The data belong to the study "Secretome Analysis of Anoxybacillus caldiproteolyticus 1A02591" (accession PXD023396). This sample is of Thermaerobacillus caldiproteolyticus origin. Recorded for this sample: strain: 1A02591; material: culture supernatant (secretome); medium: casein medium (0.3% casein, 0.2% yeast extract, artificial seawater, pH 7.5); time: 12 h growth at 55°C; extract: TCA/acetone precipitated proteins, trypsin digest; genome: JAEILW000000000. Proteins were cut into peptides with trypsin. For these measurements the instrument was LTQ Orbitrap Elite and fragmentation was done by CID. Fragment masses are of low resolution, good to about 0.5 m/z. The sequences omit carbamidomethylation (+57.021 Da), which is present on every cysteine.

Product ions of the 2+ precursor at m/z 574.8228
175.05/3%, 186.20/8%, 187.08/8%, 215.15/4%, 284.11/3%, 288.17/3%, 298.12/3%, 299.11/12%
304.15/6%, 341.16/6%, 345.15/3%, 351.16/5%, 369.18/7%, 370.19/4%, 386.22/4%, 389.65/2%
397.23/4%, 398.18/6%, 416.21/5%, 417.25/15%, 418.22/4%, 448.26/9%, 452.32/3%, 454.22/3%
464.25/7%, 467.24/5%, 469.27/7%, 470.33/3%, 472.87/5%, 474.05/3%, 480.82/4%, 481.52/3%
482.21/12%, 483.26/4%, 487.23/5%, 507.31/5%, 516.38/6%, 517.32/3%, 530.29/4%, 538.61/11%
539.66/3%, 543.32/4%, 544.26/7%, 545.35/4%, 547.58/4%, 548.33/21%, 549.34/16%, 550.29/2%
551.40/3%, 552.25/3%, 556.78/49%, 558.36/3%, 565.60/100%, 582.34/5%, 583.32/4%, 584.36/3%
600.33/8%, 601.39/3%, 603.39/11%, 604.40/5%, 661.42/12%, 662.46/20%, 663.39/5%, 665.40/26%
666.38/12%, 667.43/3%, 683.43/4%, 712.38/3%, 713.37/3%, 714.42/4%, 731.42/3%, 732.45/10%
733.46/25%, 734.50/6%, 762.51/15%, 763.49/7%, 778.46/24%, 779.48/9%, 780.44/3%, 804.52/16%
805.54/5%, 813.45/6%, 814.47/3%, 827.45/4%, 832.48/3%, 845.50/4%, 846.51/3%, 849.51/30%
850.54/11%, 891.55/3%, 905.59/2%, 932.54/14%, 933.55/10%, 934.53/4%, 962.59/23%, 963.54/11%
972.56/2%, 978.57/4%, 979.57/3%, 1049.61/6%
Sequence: VSGTAALTGLMK - confident, 99%
PTMs: none | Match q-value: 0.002 | Protein's organism: Thermaerobacillus caldiproteolyticus | Observed mass: 1147.631 Da
Ions assigned: 345.15 [b4+] | 398.18 [b5-H2O+] | 416.21 [b5+] | 448.26 [y4+] | 469.27 [b6-H2O+] | 470.33 [b6-H2O+ isotope] | 487.23 [b6+] | 549.34 [y5+] | 550.29 [y5+ isotope] | 565.60 [p-H2O++] | 582.34 [b7-H2O+] | 600.33 [b7+] | 601.39 [b7+ isotope] | 662.46 [y6+] | 663.39 [y6+ isotope] | 683.43 [b8-H2O+] | 733.46 [y7+] | 734.50 [y7+ isotope] | 804.52 [y8+] | 805.54 [y8+ isotope] | 905.59 [y9+] | 962.59 [y10+] | 963.54 [y10+ isotope] | 1049.61 [y11+]